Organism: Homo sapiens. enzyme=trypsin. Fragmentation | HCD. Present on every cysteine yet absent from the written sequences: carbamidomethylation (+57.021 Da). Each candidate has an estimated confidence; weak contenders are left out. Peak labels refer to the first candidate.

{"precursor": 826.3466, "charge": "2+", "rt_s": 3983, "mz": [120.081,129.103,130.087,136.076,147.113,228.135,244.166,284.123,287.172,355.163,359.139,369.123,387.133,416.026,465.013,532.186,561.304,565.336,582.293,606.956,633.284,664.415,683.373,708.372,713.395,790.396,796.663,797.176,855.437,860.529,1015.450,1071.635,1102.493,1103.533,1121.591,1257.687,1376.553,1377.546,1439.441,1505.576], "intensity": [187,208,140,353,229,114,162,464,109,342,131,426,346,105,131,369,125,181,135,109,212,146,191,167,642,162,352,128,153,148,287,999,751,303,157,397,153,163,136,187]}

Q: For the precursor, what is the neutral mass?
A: 1650.679 Da, obtained as 2 × (m/z − 1.00728).

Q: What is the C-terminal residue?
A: K, that is, lysine.

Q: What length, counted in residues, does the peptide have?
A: Length: 13 residues.

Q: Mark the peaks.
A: y1 at 147.113; y4 at 561.304; y5 at 708.372; y6 at 855.437; y7 at 1015.450; y8 at 1102.493; y9^2 at 633.284; b4 at 387.133; b11 at 1376.553; b12 at 1505.576; y1-18 at 129.103; y1-17 at 130.087; b4-18 at 369.123; b5-18 at 532.186; a4 at 359.139; immonium F at 120.081; immonium Y at 136.076; b11 iso1 at 1377.546

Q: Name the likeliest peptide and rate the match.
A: [Gln->pyro-Glu]-QMGSYSCFFREEK (99%)

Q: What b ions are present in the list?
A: b4, b11 and b12.